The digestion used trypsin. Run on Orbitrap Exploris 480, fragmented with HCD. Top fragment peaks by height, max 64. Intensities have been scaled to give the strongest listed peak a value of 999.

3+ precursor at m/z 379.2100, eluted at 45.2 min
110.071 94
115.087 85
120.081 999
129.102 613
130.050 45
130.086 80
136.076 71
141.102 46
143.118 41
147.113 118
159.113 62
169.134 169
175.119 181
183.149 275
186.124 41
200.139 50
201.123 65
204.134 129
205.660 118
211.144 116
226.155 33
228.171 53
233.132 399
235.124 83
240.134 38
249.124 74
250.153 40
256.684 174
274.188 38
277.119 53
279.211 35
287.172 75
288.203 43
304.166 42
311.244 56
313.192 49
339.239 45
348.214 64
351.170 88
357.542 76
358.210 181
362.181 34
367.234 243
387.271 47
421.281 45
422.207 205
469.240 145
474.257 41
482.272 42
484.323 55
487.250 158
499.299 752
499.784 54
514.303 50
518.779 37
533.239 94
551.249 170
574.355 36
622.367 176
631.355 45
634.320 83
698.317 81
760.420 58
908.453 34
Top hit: VKPIFEAM[Oxidation]GK (prob. 99%)
Chemical formula: C52H86N12O14S
Intensity explained: 44%
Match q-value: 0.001
Precursor neutral mass: 1134.608 Da
Residues whose order the peaks leave open: P3-I4
Identified fragments:
110.071 94 none
115.087 85 none
120.081 999 immonium F
129.102 613 y1-H2O
130.050 45 none
130.086 80 y1-NH3
136.076 71 none
141.102 46 none
143.118 41 none
147.113 118 y1
159.113 62 none
169.134 169 none
175.119 181 none
183.149 275 none
186.124 41 y2-H2O
200.139 50 none
201.123 65 none
204.134 129 y2
205.660 118 none
211.144 116 b2-NH3
226.155 33 none
228.171 53 b2
233.132 399 none
235.124 83 none
240.134 38 none
249.124 74 none
250.153 40 none
256.684 174 none
274.188 38 none
277.119 53 none
279.211 35 none
287.172 75 y3-CH4SO
288.203 43 none
304.166 42 none
311.244 56 none
313.192 49 none
339.239 45 KPI internal
348.214 64 none
351.170 88 y3
357.542 76 none
358.210 181 y4-CH4SO
362.181 34 none
367.234 243 none
387.271 47 none
421.281 45 b4-NH3
422.207 205 y4
469.240 145 none
474.257 41 none
482.272 42 none
484.323 55 none
487.250 158 y5-CH4SO
499.299 752 none
499.784 54 none
514.303 50 none
518.779 37 y9 2+
533.239 94 y5-H2O
551.249 170 y5
574.355 36 none
622.367 176 none
631.355 45 none
634.320 83 y6-CH4SO
698.317 81 y6
760.420 58 none
908.453 34 y8